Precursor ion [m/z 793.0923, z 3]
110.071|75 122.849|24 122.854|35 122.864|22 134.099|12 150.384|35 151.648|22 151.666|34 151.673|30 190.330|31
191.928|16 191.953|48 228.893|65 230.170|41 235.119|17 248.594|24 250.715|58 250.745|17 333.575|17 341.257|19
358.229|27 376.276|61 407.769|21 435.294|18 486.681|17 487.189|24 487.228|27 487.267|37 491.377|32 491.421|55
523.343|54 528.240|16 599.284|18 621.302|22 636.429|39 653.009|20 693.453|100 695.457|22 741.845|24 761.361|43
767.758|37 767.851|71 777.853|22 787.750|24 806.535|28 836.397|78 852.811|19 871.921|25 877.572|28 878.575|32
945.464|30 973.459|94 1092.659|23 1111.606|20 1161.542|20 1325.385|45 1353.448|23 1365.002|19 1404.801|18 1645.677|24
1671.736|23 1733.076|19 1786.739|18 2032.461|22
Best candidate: [TMT6plex]-EFDGGTHPTNTNALGLFK[TMT6plex] (99%)
PTMs: a TMT 6/10/11-plex tag on the N-terminus and a TMT 6/10/11-plex tag on K18; Precursor error: +3.0 ppm; Matched intensity: 37%; Backbone bonds with an ion: 10 of 17; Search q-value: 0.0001; Observed mass: 2376.255 Da
Matched peaks:
110.071 → immonium H
230.170 → cleaved tag
376.276 → y1
487.228 → b7++
523.343 → y2
528.240 → int PTNTN
621.302 → b3
636.429 → y3
693.453 → y4
741.845 → b12-H2O++
777.853 → b13-NH3++
806.535 → y5
836.397 → b6
877.572 → y6
945.464 → a7
973.459 → b7
1092.659 → y8
1404.801 → y11

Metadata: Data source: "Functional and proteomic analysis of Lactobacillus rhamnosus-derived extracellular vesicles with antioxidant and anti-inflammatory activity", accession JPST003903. The sample derives from Lacticaseibacillus rhamnosus. Vesicles lysed in 8 M urea, reduced with DTT, alkylated with iodoacetamide, trypsin digested, C18 desalted, TMT 6-plex labelled and pooled; nano-LC on PepMap C18 50 cm, 180 min gradient, Orbitrap Exploris 480. Sample conditions: strain: BS-Pro-8 (KCTC 15876BP); material: bacterial vesicles (extracellular vesicles and cell-derived vesicles, pooled); method: TMT 6-plex, nano-LC C18, Orbitrap Exploris 480; tmt channels: extracellular vesicles and cell-derived vesicles. Protein digestion was performed with trypsin. Note that fragmentation was by HCD.